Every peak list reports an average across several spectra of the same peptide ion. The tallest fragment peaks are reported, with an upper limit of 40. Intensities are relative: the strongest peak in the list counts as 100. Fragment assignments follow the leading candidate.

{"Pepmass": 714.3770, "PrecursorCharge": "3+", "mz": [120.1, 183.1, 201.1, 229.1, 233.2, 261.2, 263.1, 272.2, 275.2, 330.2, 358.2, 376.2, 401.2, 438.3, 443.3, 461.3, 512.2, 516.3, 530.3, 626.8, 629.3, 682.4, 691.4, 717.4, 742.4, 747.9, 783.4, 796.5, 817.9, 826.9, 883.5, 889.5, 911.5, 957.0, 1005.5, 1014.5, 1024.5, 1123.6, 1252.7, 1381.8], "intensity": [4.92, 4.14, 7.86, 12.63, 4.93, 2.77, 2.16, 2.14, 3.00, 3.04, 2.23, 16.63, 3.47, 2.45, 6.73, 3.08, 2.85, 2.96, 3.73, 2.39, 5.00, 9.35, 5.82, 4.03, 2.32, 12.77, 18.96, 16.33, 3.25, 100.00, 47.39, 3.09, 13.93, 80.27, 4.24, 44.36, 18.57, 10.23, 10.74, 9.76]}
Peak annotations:
m/z 120.1: imm F
m/z 201.1: a2
m/z 229.1: b2
m/z 275.2: y2
m/z 358.2: b3-H2O
m/z 376.2: b3
m/z 438.3: y3
m/z 626.8: y10 2+
m/z 629.3: b6-H2O
m/z 682.4: y5
m/z 691.4: y11 2+
m/z 742.4: b7-H2O
m/z 747.9: y12 2+
m/z 783.4: y13 2+
m/z 796.5: y6
m/z 817.9: y14-H2O 2+
m/z 826.9: y14 2+
m/z 883.5: y15 2+
m/z 889.5: b8
m/z 911.5: y7
m/z 957.0: y16 2+
m/z 1005.5: y17-H2O 2+
m/z 1014.5: y17 2+
m/z 1024.5: y8
m/z 1123.6: y9
m/z 1252.7: y10
m/z 1381.8: y11
Candidates, best first:
#1 LDFLSALEEVIDNPFYKK, probability 99%
Formula: C101H153N21O30
Calculated monoisotopic mass: 2140.1092 Da
Share of listed intensity explained: 91%
Cleavages seen: 15 of 17
Taxon: Rattus norvegicus
Residues whose order the peaks leave open: P14-F15

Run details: Sample origin: Rattus norvegicus. Fragmentation: CID. Fragment m/z values are accurate only to about 0.5.